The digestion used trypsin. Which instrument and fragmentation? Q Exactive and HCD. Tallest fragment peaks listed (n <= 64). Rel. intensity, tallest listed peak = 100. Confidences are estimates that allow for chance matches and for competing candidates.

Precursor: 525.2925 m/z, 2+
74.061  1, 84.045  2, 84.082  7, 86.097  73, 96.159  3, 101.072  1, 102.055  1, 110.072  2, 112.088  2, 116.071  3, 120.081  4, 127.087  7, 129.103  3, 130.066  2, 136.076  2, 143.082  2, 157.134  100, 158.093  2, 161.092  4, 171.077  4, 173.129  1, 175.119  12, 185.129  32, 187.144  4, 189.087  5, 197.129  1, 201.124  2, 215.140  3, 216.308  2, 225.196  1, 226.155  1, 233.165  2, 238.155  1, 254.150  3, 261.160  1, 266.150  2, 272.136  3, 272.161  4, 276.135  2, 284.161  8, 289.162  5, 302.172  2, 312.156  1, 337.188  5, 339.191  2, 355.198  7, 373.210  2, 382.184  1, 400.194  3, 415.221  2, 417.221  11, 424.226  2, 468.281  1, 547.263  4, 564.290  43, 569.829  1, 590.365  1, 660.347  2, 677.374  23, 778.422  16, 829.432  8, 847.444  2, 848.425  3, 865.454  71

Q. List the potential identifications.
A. AISTLFQNR
Estimated confidence: very strong
Other contenders: none

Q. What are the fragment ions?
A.
175.119: y1+
289.162: y2+
417.221: y3+
564.290: y4+
677.374: y5+
339.191: y5++
778.422: y6+
865.454: y7+
185.129: b2+
272.161: b3+
373.210: b4+
158.093: y1-NH3+
272.136: y2-NH3+
400.194: y3-NH3+
547.263: y4-NH3+
660.347: y5-NH3+
847.444: y7-H2O+
848.425: y7-NH3+
424.226: y7-H2O++
254.150: b3-H2O+
355.198: b4-H2O+
468.281: b5-H2O+
157.134: a2+
161.092: int. ST-CO
171.077: int. ST-H2O
173.129: int. IS-CO
187.144: int. TL-CO
189.087: int. ST
197.129: int. TL-H2O
201.124: int. IS
215.140: int. TL
233.165: int. LF-CO
261.160: int. LF
276.135: int. FQ
284.161: int. IST-H2O
302.172: int. IST
74.061: Imm-T
84.045: Imm-Q-NH3
86.097: Imm-L/I
101.072: Imm-Q
112.088: Imm-R-NH3
120.081: Imm-F

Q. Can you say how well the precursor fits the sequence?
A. Compared with the calculated m/z (525.2905), the error amounts to +3.7 ppm.